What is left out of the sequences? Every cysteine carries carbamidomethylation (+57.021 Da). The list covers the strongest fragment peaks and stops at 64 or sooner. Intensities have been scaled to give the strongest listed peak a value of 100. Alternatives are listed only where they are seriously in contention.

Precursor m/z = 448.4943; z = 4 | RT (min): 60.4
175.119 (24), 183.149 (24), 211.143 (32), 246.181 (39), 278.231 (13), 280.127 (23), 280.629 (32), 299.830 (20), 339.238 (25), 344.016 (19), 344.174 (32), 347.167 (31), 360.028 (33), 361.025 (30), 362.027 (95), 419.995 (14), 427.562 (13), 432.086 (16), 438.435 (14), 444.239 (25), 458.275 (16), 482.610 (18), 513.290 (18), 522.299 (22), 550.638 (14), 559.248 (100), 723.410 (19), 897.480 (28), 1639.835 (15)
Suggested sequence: KFS(ph)LPLKPIKPDGDR
P(correct): 99%
Modifications: phosphorylation on S3
Chemical formula: C79H132N21O24P
Calculated monoisotopic mass: 1789.9492 Da
Precursor error: -0.6 ppm
Bond coverage: 6 of 14
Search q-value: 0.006
Fragment annotation: y5 559.25, y6^2 344.17, y3 347.17, y8 897.48, precursor-NH3^4 444.24, internal PLK 339.24, y1 175.12, y5^2 280.13, y8^3 299.83, y9^2 513.29, b4-H3PO4 458.28

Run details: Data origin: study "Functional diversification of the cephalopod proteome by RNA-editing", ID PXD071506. The study's record names Homo sapiens and Doryteuthis pealeii. Cleaved with trypsin. The instrument was Orbitrap Exploris 480, and the fragmentation method was HCD.